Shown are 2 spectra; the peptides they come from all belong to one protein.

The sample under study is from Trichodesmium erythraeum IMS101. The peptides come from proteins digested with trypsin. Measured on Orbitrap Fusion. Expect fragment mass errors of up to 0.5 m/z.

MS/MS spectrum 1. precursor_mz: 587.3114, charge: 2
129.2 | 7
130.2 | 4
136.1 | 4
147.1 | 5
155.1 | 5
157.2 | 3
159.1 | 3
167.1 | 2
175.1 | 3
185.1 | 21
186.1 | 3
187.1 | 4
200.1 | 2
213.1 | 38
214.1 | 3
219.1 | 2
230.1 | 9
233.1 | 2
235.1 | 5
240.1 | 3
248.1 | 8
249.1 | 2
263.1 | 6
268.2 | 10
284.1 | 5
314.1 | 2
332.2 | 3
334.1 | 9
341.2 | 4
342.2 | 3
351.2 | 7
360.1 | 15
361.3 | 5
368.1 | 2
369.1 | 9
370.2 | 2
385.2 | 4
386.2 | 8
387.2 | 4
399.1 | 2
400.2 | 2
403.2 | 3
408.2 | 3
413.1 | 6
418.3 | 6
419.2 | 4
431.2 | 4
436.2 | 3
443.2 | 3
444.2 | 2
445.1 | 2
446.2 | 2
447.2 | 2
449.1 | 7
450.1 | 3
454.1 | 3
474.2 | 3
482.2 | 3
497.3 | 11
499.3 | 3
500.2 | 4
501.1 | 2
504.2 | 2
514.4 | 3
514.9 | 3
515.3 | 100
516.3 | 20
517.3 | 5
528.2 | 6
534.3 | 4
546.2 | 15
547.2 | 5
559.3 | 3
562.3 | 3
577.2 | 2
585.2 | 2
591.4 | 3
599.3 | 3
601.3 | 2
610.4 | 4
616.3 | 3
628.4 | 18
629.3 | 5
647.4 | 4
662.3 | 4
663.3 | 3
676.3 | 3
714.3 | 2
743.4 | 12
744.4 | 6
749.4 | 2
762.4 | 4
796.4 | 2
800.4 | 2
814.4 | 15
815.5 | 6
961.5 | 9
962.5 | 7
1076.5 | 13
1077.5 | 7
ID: PDFADIPGLTK
Confidence in the match: 0.99
Marked peaks:
147.1	y1 +K
248.1	y2 +T
361.3	y3 +L
418.3	y4 +G
515.3	y5 +P
628.4	y6 +I
743.4	y7 +D
814.4	y8 +A
961.5	y9 +F
1076.5	y10 +D
213.1	b2 +PD
360.1	b3 +F
431.2	b4 +A
546.2	b5 +D
230.1	y2-H2O
497.3	y5-H2O
610.4	y6-H2O
796.4	y8-H2O
413.1	b4-H2O
528.2	b5-H2O
185.1	a2
332.2	a3
403.2	a4
516.3	y5 M+1
547.2	b5 M+1
629.3	y6 M+1
744.4	y7 M+1
815.5	y8 M+1
962.5	y9 M+1
1077.5	y10 M+1

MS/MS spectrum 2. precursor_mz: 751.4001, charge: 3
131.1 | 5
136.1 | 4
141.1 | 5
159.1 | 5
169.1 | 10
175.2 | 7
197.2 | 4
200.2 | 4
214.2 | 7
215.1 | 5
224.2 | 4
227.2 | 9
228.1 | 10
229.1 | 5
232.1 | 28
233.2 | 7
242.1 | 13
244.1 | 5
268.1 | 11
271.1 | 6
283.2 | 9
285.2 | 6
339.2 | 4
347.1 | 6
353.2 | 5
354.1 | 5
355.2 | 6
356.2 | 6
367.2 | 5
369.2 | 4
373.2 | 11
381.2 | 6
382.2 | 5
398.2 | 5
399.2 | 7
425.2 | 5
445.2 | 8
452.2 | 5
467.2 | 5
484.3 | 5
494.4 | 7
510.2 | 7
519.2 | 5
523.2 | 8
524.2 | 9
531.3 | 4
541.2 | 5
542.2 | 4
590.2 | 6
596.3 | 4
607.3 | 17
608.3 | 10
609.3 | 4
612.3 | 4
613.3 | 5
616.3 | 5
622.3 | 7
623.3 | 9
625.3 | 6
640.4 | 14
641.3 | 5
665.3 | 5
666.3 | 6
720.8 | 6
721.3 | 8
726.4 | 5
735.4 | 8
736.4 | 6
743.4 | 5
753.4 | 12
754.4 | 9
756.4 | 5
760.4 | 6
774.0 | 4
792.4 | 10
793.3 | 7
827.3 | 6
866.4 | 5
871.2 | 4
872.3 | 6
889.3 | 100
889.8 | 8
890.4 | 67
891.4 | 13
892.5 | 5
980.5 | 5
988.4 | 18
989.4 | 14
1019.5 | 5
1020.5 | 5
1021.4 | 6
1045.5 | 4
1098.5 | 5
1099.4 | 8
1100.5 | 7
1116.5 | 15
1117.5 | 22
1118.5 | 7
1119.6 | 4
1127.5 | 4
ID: QLMPAVILNGVQVPANPYDGR
Confidence in the match: 0.99
Marked peaks:
175.2	y1 +R
232.1	y2 +G
347.1	y3 +D
510.2	y4 +Y
607.3	y5 +P
721.3	y6 +N
792.4	y7 +A
889.3	y8 +P
445.2	y8++
988.4	y9 +V
1116.5	y10 +Q
242.1	b2 +QL
373.2	b3 +M
541.2	b5 +PA
640.4	b6 +V
753.4	b7 +I
866.4	b8 +L
980.5	b9 +N
355.2	b3-H2O
356.2	b3-NH3
452.2	b4-H2O
523.2	b5-H2O
524.2	b5-NH3
622.3	b6-H2O
623.3	b6-NH3
735.4	b7-H2O
136.1	imm(Y)
641.3	b6 M+1
989.4	y9 M+1

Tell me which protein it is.
Peptidase S8 and S53, subtilisin, kexin, sedolisin (Tery_2365, Q112I9).

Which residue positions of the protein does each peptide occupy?
PDFADIPGLTK (2-12), QLMPAVILNGVQVPANPYDGR (448-468).

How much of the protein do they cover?
32 of 702 residues covered (5%).